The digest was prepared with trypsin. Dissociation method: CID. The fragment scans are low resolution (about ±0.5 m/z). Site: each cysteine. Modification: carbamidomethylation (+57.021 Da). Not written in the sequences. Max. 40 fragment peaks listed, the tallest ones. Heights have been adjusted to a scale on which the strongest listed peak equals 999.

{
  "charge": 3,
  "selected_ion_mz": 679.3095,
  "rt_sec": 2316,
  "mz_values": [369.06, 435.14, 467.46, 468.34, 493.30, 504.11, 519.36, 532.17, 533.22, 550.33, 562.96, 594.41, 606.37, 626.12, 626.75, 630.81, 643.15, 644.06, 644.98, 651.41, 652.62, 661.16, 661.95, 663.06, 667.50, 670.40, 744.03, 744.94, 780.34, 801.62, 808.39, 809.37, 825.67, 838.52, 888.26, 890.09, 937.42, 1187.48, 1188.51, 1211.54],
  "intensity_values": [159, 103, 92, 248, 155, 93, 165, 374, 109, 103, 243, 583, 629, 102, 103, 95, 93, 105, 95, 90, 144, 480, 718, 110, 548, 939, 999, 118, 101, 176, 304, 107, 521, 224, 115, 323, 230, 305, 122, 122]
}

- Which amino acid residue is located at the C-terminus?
  K, lysine.

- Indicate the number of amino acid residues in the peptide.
  The peptide has 17 residues.

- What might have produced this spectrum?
  EQEYFQSSPDYGHLAHK (0.99)

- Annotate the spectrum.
  369.06: b3-H2O, 468.34: y4, 519.36: y9++, 532.17: b4-H2O, 533.22: b4-H2O M+1, 550.33: b4, 562.96: y10++, 606.37: y11++ or b10++, 670.40: y12++, 744.03: y13++, 808.39: b6-NH3 or y7-NH3, 825.67: y14++ or y7, 890.09: y15++, 1211.54: b10 or y11

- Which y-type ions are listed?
  y4, y9, y10, y12, y13 and y15.

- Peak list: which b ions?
  b4.

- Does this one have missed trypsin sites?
  There are none.